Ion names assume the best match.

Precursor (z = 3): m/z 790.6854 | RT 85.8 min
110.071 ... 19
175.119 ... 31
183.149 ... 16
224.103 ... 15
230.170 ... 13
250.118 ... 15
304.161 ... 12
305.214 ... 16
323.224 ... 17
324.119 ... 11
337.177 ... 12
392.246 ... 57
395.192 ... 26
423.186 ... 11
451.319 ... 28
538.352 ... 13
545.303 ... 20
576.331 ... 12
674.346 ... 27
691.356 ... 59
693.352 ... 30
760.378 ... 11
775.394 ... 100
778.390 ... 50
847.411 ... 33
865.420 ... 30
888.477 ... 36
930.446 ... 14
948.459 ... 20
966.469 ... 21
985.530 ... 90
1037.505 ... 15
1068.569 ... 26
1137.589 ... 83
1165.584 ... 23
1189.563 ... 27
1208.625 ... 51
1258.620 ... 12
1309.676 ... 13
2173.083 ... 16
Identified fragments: 175.12 is y1 +R; 304.16 is y2 +E; 545.30 is y4 +QI; 674.35 is y5 +E; 775.39 is y6 +T; 888.48 is y7 +I; 985.53 is y8 +P; 392.25 is b1 +(tmtpro)-S; 576.33 is b3 +PS; 691.36 is b4 +D; 778.39 is b5 +S; 865.42 is b6 +S; 966.47 is b7 +T; 1037.51 is b8 +A; 1068.57 is y9-H3PO4; 760.38 is b5-H2O; 847.41 is b6-H2O; 948.46 is b7-H2O; 305.21 is tag ion
Best match: (tmtpro)-SPSDSSTAS(ph)T(ph)PITEQIER
Confidence: 99%
Modifications: a TMTpro tag on the N-terminus, phosphorylation on S9 and phosphorylation on T10
Molecular formula: C85[13C]7H155N23[15N]2O43P2
Theoretical neutral mass: 2369.0361 Da
Bonds covered: 14 of 17
Neutral mass: 2369.034 Da

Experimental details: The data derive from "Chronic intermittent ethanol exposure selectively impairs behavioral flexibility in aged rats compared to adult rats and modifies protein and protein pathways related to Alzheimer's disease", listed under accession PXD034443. Sample origin: Rattus norvegicus. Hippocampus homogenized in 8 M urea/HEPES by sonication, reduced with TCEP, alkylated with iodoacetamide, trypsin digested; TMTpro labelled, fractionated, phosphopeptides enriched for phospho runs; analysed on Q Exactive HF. Conditions of this sample: material: hippocampus; time: aged (70 weeks old at start); extract: phosphopeptide enrichment; tmt mix: ethanol gavage and water gavage rats; fraction: 11. The peptides come from proteins digested with trypsin. Acquisition instrument: Q Exactive HF.